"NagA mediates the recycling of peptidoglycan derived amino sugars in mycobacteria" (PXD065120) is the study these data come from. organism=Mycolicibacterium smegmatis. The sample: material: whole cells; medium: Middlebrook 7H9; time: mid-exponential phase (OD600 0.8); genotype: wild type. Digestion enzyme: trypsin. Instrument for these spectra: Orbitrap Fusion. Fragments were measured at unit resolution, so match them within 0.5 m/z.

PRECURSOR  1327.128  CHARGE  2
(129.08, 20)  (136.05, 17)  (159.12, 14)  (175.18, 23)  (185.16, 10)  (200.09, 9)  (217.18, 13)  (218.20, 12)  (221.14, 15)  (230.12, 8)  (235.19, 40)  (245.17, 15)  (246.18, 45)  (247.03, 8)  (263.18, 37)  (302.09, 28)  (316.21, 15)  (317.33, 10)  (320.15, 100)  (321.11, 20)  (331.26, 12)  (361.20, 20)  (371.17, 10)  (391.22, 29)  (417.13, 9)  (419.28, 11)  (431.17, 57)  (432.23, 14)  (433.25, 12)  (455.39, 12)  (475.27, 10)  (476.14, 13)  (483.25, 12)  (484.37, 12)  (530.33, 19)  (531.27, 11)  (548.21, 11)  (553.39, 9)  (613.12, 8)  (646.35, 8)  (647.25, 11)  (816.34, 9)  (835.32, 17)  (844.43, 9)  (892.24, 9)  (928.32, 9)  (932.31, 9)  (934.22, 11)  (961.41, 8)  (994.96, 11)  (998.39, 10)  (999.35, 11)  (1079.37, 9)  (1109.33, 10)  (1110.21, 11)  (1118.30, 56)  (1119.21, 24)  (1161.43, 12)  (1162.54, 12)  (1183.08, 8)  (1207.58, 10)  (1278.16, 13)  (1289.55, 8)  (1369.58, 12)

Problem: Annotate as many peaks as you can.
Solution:
175.18,y1+
246.18,y2+
361.20,y3+
476.14,y4+
835.32,y7+
998.39,y8+
1161.43,y9+
1289.55,y10+
1118.30,y19++
263.18,b2+
320.15,b3+
419.28,b4+
245.17,b2-H2O+
302.09,b3-H2O+
235.19,a2+
391.22,a4+
136.05,immonium Y

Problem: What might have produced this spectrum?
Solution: VYGVPFADVSVTEKYYEMVDDAR
Est. probability: 0.99

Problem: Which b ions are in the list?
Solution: b2, b3 and b4.

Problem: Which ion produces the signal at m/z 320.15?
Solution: For m/z 320.15, the assignment is b3+: the first 3 residues (VYG), charge 1+.

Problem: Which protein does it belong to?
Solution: Ribonucleoside-diphosphate reductase subunit alpha 1 (nrdE1, P0CG99), residues 325 to 347.

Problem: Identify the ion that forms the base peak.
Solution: The ion observed at m/z 320.15 is b3+. It represents the first 3 residues (VYG), charge 1+.